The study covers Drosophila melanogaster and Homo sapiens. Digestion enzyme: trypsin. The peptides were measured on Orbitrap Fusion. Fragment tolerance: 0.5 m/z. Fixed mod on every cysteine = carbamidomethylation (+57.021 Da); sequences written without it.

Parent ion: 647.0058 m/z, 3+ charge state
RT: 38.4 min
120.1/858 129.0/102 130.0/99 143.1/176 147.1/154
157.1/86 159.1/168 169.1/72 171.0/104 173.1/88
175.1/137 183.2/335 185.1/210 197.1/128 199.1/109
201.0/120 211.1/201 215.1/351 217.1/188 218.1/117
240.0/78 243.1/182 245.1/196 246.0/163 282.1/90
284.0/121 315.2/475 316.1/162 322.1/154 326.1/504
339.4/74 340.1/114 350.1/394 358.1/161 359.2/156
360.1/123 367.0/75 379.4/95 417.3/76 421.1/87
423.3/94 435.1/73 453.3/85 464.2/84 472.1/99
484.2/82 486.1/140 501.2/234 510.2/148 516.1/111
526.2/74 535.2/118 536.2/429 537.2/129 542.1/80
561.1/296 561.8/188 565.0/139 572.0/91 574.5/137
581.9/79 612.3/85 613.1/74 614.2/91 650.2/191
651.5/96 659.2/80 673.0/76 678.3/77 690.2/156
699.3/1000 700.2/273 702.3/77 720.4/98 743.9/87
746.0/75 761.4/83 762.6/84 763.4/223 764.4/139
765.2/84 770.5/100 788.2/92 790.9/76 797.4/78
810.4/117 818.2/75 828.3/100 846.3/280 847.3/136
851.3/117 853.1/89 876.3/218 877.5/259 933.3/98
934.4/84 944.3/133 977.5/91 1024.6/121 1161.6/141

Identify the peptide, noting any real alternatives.
1. ELPLPIDPSMFPTWPAK (confident)

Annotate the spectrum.
immonium F 120.1, y1 147.1, immonium W 159.1, y2-NH3 201.0, a2 215.1, y2 218.1, b2 243.1, y3 315.2, b3 340.1, y6++ 350.1, b4-H2O 435.1, b4 453.3, y4-NH3 484.2, y4 501.2, y6 699.3, y6 M+1 700.2, y13++ 743.9, y7-H2O 828.3, y7 846.3, y7 M+1 847.3, y8 977.5, y10 1161.6

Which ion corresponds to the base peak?
Ion y6 is the peak at m/z 699.3: the last 6 residues (PTWPAK), charge 1+.

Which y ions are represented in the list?
y1, y2, y3, y4, y6, y7, y8, y10 and y13.

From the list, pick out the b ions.
b2, b3 and b4.